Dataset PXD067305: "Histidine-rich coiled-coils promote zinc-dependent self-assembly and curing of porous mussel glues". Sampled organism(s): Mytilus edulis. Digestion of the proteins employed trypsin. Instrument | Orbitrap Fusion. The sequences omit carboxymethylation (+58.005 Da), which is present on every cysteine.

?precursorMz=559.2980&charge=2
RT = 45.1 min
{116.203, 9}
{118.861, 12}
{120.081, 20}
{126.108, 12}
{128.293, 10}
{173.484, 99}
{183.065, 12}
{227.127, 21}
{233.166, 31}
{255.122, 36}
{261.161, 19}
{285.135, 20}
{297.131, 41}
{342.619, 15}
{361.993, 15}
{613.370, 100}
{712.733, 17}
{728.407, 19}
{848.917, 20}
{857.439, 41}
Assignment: IFEDPEVIR, probability 0.90
Modified residues: none | Chemical formula: C51H80N12O16 | Monoisotopic mass: 1116.5815 Da | Error: -0.1 ppm | Protein: Eukaryotic translation initiation factor 3 subunit E,Eukaryotic translation initiation factor 3 subunit E-B,Eukaryotic translation initiation factor 3 subunit E-A (MEDL_37333, A0A8S3T0L3) | Species: Mytilus edulis | Neutral mass: 1116.581 Da
Peak assignments: imm F 120.081, a2 233.166, b2 261.161, y5 613.370, y6 728.407, y7 857.439